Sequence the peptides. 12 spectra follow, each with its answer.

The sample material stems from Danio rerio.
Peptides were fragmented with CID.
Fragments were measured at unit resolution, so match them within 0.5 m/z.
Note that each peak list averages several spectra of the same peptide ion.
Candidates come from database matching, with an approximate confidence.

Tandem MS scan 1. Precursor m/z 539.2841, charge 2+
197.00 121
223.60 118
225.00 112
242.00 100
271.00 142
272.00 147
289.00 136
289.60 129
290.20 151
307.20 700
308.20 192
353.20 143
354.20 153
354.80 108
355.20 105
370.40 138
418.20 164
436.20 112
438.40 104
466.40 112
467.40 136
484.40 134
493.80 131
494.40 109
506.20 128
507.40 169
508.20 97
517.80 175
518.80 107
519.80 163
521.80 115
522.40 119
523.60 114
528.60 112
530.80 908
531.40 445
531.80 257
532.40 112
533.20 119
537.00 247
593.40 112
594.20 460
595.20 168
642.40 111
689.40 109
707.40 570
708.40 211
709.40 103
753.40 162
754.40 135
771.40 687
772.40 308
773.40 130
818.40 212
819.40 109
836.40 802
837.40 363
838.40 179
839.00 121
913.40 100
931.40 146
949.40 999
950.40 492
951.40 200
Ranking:
1) KLELSAEC[+57.0215]K | almost certain, 99%
Order not fixed by the main ion series: S5-A6
Interpreted peaks: 307.20 = y2, 353.20 = b3-H2O, 354.20 = b3-NH3, 418.20 = y3-H2O, 436.20 = y3, 484.40 = b4, 594.20 = y5, 595.20 = y5 iso1, 642.40 = b6, 707.40 = y6, 708.40 = y6 iso1, 753.40 = b7-H2O, 771.40 = b7, 772.40 = b7 iso1, 818.40 = y7-H2O, 836.40 = y7, 837.40 = y7 iso1, 913.40 = b8-H2O, 931.40 = b8, 949.40 = y8, 950.40 = y8 iso1

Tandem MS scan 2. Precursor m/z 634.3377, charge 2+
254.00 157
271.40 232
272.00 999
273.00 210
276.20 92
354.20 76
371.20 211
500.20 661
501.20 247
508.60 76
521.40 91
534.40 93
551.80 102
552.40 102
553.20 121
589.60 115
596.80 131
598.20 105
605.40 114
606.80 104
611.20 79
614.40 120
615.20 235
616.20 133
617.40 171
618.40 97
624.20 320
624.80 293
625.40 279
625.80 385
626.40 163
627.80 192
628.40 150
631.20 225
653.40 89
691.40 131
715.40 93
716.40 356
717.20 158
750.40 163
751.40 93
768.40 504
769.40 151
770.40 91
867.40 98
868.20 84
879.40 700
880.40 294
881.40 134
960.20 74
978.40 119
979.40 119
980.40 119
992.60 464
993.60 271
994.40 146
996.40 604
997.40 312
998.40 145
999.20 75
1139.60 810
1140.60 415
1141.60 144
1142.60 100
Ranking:
1) KFIYTDVEPR | almost certain, 99%
Order not fixed by the main ion series: P9-R10
Interpreted peaks: 272.00 = y2, 276.20 = b2, 371.20 = b3-H2O, 500.20 = y4, 501.20 = y4 iso1, 534.40 = b4-H2O, 552.40 = b4, 615.20 = y5, 625.80 = precursor-H2O++, 653.40 = b5, 716.40 = y6, 750.40 = b6-H2O, 751.40 = b6-H2O iso1, 768.40 = b6, 769.40 = b6 iso1, 867.40 = b7, 879.40 = y7, 880.40 = y7 iso1, 978.40 = b8-H2O, 979.40 = b8-NH3, 992.60 = y8, 993.60 = y8 iso1, 996.40 = b8, 997.40 = b8 iso1, 1139.60 = y9, 1140.60 = y9 iso1

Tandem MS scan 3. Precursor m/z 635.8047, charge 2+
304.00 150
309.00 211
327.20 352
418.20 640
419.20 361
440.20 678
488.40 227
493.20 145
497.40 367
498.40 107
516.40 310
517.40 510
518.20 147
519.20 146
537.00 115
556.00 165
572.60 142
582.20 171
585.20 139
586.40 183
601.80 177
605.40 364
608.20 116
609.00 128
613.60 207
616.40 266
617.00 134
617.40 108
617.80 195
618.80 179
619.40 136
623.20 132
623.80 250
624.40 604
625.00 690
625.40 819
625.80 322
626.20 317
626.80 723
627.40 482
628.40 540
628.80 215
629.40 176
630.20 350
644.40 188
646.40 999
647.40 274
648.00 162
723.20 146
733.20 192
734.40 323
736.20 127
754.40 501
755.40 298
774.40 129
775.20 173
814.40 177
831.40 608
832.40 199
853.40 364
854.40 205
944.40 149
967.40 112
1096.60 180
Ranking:
1) E[-18.0106]SQLGQEVNER | almost certain, 99%
Order not fixed by the main ion series: E1-S2
Interpreted peaks: 304.00 = y2, 327.20 = b3, 418.20 = y3, 440.20 = b4, 497.40 = b5, 498.40 = b5 iso1, 517.40 = y4, 537.00 = y9++, 625.40 = b6, 626.80 = precursor-H2O++, 646.40 = y5, 647.40 = y5 iso1, 754.40 = b7, 755.40 = b7 iso1, 774.40 = y6, 814.40 = y7-NH3, 831.40 = y7, 832.40 = y7 iso1, 853.40 = b8, 854.40 = b8 iso1, 944.40 = y8, 967.40 = b9, 1096.60 = b10

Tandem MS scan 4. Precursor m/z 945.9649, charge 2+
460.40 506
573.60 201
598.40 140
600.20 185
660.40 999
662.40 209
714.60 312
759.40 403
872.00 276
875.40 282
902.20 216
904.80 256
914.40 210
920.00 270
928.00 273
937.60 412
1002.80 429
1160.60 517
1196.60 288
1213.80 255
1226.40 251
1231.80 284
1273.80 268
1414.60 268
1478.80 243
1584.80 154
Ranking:
1) GAGLDGM[+15.9949]LGTQDVSLSTPR | highly likely, 90%
Order not fixed by the main ion series: G1-M7, G9-T10, Q11-D12, S16-R19
Interpreted peaks: 460.40 = y4, 573.60 = y5, 600.20 = b7-H2O, 660.40 = y6, 759.40 = y7, 1002.80 = y9, 1160.60 = y11, 1213.80 = b13-H2O, 1231.80 = b13, 1273.80 = y12, 1414.60 = b15-NH3

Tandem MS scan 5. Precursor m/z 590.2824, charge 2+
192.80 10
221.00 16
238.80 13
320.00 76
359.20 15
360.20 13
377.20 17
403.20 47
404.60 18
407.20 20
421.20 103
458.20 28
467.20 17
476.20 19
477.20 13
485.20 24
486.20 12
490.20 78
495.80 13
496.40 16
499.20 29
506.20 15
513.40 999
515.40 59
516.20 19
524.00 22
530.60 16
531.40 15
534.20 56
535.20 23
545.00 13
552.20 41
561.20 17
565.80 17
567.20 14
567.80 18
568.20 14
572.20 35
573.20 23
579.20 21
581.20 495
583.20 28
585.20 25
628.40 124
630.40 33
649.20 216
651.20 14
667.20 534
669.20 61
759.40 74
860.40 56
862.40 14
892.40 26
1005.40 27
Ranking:
1) Q[-17.0265]AHTMDPQLR | almost certain, 99%
Order not fixed by the main ion series: Q1-A2, P7-Q8
Interpreted peaks: 320.00 = b3, 403.20 = b4-H2O, 421.20 = b4, 490.20 = y8-H2O++, 499.20 = y8++, 513.40 = y4, 534.20 = b5-H2O, 552.20 = b5, 581.20 = precursor-H2O++, 628.40 = y5, 649.20 = b6-H2O, 667.20 = b6, 759.40 = y6, 860.40 = y7, 892.40 = b8, 1005.40 = b9

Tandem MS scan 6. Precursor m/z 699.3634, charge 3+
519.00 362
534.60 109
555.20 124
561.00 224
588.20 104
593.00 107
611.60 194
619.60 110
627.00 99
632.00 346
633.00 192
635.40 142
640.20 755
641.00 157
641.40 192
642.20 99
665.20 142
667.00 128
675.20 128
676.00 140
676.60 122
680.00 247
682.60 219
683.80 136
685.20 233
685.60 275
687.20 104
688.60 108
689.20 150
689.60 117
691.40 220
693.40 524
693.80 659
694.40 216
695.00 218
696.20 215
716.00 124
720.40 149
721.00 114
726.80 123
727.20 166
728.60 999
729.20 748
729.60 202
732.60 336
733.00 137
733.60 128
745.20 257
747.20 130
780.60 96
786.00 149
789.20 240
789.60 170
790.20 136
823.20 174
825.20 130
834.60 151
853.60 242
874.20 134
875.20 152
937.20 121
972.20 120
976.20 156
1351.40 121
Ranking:
1) LQGEVLSPSPDVEIIEDGAK | highly likely, 90%
Order not fixed by the main ion series: L1-L6, P8-V12, E16-K20
Interpreted peaks: 519.00 = y5, 611.60 = b12++, 632.00 = y6, 640.20 = b6, 685.20 = y13++, 693.40 = precursor-H2O+++, 727.20 = b7, 728.60 = y14++, 732.60 = b14++, 745.20 = y7, 789.20 = b15++, 874.20 = y8, 1351.40 = b13

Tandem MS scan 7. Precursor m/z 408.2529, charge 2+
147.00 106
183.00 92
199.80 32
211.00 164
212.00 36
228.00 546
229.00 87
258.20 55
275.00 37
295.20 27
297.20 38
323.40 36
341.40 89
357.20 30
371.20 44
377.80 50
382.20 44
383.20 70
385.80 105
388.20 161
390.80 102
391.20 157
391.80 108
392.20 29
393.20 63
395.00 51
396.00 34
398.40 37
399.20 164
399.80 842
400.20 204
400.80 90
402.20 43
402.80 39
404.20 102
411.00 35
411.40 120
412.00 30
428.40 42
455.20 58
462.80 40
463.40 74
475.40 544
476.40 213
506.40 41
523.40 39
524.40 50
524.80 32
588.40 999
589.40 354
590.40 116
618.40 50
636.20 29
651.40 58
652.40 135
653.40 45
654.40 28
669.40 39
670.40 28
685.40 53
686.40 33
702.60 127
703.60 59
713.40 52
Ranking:
1) LNLSLQK | almost certain, 99%
Order not fixed by the main ion series: L5-Q6
Interpreted peaks: 147.00 = y1, 211.00 = b2-NH3, 228.00 = b2, 258.20 = y2-NH3, 341.40 = b3, 388.20 = y3, 399.20 = precursor-H2O++, 428.40 = b4, 475.40 = y4, 476.40 = y4 iso1, 523.40 = b5-H2O, 524.40 = b5-NH3, 588.40 = y5, 589.40 = y5 iso1, 651.40 = b6-H2O, 652.40 = b6-NH3, 653.40 = b6-NH3 iso1, 669.40 = b6, 685.40 = y6-NH3, 702.60 = y6, 703.60 = y6 iso1

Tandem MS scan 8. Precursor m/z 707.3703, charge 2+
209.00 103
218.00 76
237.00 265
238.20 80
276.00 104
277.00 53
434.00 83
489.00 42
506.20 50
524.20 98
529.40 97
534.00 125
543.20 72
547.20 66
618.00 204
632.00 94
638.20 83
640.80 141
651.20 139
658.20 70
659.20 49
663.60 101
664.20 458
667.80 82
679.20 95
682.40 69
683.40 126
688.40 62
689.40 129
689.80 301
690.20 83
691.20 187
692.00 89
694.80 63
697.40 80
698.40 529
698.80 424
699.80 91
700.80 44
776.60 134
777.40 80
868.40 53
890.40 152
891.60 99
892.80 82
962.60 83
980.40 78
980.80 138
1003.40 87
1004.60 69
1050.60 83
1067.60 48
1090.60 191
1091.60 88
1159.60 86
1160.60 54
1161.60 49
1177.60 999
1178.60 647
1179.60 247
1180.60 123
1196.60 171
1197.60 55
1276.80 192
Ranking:
1) HVSSLNTQLSEAK | almost certain, 99%
Order not fixed by the main ion series: T7-Q8, A12-K13
Interpreted peaks: 209.00 = a2, 218.00 = y2, 237.00 = b2, 506.20 = b5-H2O, 524.20 = b5, 529.40 = y5-H2O, 547.20 = y5, 638.20 = b6, 698.40 = precursor-H2O++, 776.60 = y7, 777.40 = y7 iso1, 890.40 = y8, 891.60 = y8 iso1, 962.60 = b9-H2O, 980.40 = b9, 1003.40 = y9, 1004.60 = y9 iso1, 1050.60 = b10-NH3, 1067.60 = b10, 1090.60 = y10, 1091.60 = y10 iso1, 1159.60 = y11-H2O, 1177.60 = y11, 1178.60 = y11 iso1, 1196.60 = b11, 1197.60 = b11 iso1, 1276.80 = y12

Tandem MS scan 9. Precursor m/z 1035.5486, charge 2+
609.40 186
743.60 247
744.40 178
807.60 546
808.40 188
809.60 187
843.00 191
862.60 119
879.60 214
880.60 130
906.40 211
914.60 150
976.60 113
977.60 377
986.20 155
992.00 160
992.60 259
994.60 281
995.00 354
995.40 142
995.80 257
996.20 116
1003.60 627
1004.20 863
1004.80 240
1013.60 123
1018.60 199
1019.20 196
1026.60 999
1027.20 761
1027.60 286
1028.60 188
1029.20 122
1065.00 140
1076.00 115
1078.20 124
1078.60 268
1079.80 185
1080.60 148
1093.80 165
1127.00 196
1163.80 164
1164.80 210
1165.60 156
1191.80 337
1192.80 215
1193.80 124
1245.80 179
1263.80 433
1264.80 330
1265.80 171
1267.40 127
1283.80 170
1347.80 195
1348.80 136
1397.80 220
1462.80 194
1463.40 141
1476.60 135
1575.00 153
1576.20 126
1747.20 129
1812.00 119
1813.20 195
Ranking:
1) HGTTVINGVLTAVGLM[+15.9949]DDLK | highly likely, 90%
Order not fixed by the main ion series: H1-V5, G8-V9, G14-K20
Interpreted peaks: 609.40 = b6, 807.60 = y7, 808.40 = y7 iso1, 862.60 = b9-NH3, 879.60 = b9, 880.60 = b9 iso1, 977.60 = y9, 992.60 = b10, 1026.60 = precursor-H2O++, 1078.60 = y10, 1093.80 = b11, 1164.80 = b12, 1191.80 = y11, 1192.80 = y11 iso1, 1245.80 = b13-H2O, 1263.80 = b13, 1264.80 = b13 iso1, 1347.80 = y13, 1348.80 = y13 iso1, 1575.00 = y15, 1576.20 = y15 iso1

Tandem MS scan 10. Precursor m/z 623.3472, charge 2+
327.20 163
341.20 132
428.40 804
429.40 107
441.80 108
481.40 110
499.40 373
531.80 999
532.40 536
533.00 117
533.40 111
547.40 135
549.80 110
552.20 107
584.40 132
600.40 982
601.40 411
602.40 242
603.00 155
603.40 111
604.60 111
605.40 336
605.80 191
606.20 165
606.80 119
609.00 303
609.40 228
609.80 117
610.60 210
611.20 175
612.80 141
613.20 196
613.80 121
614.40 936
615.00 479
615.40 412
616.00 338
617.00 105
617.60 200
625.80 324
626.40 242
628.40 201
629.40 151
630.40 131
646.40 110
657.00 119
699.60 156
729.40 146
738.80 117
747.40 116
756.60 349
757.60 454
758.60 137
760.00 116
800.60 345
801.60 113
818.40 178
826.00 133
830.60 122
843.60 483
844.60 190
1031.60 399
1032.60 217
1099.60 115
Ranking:
1) LTGMSGVTAPAIK | almost certain, 99%
Order not fixed by the main ion series: L1-T2, G3-M4, P10-I12
Interpreted peaks: 428.40 = y4, 429.40 = y4 iso1, 481.40 = y5-H2O, 499.40 = y5, 547.40 = b6, 600.40 = y6, 601.40 = y6 iso1, 614.40 = precursor-H2O++, 628.40 = b7-H2O, 646.40 = b7, 699.60 = y7, 729.40 = b8-H2O, 747.40 = b8, 756.60 = y8, 818.40 = b9, 843.60 = y9, 844.60 = y9 iso1, 1031.60 = y11, 1032.60 = y11 iso1, 1099.60 = b12

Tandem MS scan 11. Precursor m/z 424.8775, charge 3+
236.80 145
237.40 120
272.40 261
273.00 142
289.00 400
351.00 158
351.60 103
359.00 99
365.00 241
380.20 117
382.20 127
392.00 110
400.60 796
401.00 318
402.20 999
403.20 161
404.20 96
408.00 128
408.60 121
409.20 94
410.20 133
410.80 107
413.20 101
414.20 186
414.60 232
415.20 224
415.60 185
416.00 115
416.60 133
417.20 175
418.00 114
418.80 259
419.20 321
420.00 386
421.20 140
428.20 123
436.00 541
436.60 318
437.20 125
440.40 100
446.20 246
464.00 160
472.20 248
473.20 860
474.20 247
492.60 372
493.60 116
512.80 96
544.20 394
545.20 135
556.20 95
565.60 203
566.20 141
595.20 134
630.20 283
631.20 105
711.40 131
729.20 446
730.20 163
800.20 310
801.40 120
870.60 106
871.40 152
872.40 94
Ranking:
1) AADAEGDVAALNR | almost certain, 99%
Order not fixed by the main ion series: D3-E5, G6-D7, N12-R13
Interpreted peaks: 289.00 = y2, 365.00 = b8++, 400.60 = b9++, 402.20 = y3, 403.20 = y3 iso1, 408.60 = y8++, 436.00 = b10++, 473.20 = y4, 474.20 = y4 iso1, 492.60 = b11++, 544.20 = y5, 545.20 = y5 iso1, 565.60 = y11++, 630.20 = b7, 631.20 = b7 iso1, 729.20 = b8, 730.20 = b8 iso1, 800.20 = b9

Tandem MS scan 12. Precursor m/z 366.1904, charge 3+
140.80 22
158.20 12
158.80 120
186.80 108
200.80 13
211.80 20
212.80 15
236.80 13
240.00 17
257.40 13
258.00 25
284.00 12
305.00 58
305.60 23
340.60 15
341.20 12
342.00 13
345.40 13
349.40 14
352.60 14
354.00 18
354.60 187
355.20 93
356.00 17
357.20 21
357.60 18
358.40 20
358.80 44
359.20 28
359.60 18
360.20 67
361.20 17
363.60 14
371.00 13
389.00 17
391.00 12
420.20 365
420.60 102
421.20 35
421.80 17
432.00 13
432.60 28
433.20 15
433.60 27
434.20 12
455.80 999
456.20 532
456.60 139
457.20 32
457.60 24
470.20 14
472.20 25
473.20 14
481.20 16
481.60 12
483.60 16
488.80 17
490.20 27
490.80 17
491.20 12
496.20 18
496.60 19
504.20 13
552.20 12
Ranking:
1) DAAMVHLSPR | almost certain, 99%
Order not fixed by the main ion series: D1-A2, V5-H6, S8-R10
Interpreted peaks: 158.80 = a2, 186.80 = b2, 258.00 = b3, 354.60 = y6++, 359.20 = y3, 420.20 = y7++, 455.80 = y8++, 472.20 = y4